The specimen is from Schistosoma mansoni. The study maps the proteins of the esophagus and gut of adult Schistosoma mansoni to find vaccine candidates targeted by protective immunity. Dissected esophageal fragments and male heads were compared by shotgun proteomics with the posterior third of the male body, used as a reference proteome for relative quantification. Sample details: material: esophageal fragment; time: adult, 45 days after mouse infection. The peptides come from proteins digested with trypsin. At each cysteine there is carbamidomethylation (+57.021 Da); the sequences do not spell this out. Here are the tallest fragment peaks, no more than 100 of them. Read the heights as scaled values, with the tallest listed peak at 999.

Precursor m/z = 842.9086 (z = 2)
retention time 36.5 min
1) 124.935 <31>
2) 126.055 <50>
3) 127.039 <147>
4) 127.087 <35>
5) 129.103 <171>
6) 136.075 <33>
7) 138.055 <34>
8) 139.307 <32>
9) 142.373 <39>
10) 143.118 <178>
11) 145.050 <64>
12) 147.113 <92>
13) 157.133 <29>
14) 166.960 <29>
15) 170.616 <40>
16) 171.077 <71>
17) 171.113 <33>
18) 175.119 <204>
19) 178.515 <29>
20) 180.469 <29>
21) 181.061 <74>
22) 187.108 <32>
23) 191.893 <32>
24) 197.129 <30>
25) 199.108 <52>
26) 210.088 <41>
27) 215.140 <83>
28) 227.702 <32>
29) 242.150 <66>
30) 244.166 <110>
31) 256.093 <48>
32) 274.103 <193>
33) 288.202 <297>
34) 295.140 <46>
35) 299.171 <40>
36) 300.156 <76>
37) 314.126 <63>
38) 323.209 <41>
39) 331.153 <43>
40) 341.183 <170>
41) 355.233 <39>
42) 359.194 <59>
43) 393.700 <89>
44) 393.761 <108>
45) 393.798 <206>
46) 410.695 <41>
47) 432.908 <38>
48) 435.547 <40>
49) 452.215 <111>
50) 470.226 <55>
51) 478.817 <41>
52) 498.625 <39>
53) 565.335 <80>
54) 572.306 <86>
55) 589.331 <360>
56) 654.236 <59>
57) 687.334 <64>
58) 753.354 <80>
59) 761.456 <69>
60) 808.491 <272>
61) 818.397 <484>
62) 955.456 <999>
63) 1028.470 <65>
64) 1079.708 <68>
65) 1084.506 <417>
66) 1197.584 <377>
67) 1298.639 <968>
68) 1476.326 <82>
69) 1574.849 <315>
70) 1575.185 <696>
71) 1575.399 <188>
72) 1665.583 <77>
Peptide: ESGITLEHNDATELR (prob. 0.99)
Molecular formula: C69H113N21O28; Calculated monoisotopic mass: 1683.8064 Da; Precursor mass error: -2.2 ppm; Matched intensity: 51%; Bonds covered: 9 of 14; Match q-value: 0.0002; Species: Schistosoma mansoni; Observed mass: 1683.803 Da
Fragment annotation:
955.456 y8
1298.639 y11
818.397 y7
1084.506 y9
1197.584 y10
589.331 y5
288.202 y2
175.119 y1
274.103 b3
143.118 int(GI-CO)
572.306 y5-NH3
215.140 int(IT)
687.334 y6-NH3
359.194 int(SGIT)
470.226 b5-H2O
256.093 b3-H2O
171.113 int(GI)
197.129 int(IT-H2O)